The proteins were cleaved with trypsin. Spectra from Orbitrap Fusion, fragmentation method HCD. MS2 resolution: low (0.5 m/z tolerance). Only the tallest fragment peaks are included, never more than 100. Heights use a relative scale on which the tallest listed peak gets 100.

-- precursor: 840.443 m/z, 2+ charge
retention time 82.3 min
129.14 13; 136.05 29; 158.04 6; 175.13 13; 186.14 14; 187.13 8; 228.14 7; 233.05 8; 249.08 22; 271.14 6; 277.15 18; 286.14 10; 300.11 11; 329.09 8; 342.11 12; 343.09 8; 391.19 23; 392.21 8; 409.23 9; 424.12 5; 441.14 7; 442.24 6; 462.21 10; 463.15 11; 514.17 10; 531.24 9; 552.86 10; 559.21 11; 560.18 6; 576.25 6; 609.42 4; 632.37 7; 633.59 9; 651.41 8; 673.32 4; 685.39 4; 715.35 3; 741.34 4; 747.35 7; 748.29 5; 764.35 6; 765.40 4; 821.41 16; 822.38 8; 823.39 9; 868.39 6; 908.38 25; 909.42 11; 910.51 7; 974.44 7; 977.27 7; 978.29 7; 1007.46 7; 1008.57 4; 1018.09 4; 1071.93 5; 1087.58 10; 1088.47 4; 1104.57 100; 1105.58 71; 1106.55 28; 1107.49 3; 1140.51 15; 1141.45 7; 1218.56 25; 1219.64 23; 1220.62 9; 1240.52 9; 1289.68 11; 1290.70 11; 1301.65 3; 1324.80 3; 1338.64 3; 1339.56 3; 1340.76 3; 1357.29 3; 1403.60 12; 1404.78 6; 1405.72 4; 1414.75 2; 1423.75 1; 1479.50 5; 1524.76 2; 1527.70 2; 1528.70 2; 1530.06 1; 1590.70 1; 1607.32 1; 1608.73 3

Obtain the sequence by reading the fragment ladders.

The precursor, m/z 840.443 with charge state 2+, has neutral mass 1678.871 Da.

y ions read from the C-terminal end; the starting point is water plus a proton (19.018):
y1 175.13: +156.11 = R
y ion 409.23: +234.10 = an unread stretch
y ion 651.41: +242.18 = tentatively E + L/I, or K/Q + N, order unknown
y ion 764.35: +112.94 = L/I
y ion 821.41: +57.06 = G
y ion 908.38: +86.97 = S
y ion 1007.46: +99.08 = V
y ion 1104.57: +97.11 = P
y ion 1218.56: +113.99 = N
y ion 1289.68: +71.12 = A
y ion 1403.60: +113.92 = N
Between the last y ion and the whole peptide (MH+): 276.28 = tentatively E + F, or E + M(+15.99), or L/I + Y, order unknown

b series (read from the N-terminus; start 1.007, a proton):
b2 277.15: +276.14 = tentatively E + F, or E + M(+15.99), or L/I + Y, order unknown
b3 391.19: +114.04 = N
b4 462.21: +71.02 = A
b5 576.25: +114.04 = N
b6 673.32: +97.07 = P

Together the steps give (276.14 Da)NANPVSGL(242.18 Da)(234.10 Da)R, with each open stretch written as its mass. L stands for leucine or isoleucine, which have the same mass.

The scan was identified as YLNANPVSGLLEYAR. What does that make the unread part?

276.14 Da is YL, whose residues add up to 276.147.
242.18 Da is LE, whose residues add up to 242.127.
234.10 Da is YA, whose residues add up to 234.100.
Peptide mass: 1678.868 Da (calculated).

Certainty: 0.99
Peak annotations:
| m/z | ion |
|---|---|
| 1104.57 | y10 |
| 1105.58 | y10 iso1 |
| 1218.56 | y11 |
| 908.38 | y8 |
| 1219.64 | y11 iso1 |
| 391.19 | b3 |
| 249.08 | a2 |
| 277.15 | b2 |
| 821.41 | y7 |
| 175.13 | y1 |
| 1403.60 | y13 |
| 1290.70 | y12 iso1 |
| 1289.68 | y12 |
| 559.21 | b5-NH3 |
| 909.42 | y8 iso1 |
| 1087.58 | y10-NH3 |
| 552.86 | y10²⁺ |
| 462.21 | b4 |
| 409.23 | y3 |
| 822.38 | y7 iso1 |
| 651.41 | y5 |
| 228.14 | y2-H2O |
| 1007.46 | y9 |
| 747.35 | y6-NH3 |
| 158.04 | y1-NH3 |
| 1404.78 | y13 iso1 |
| 576.25 | b5 |
| 764.35 | y6 |
| 1008.57 | y9 iso1 |
| 1088.47 | y10-NH3 iso1 |
| 673.32 | b6 |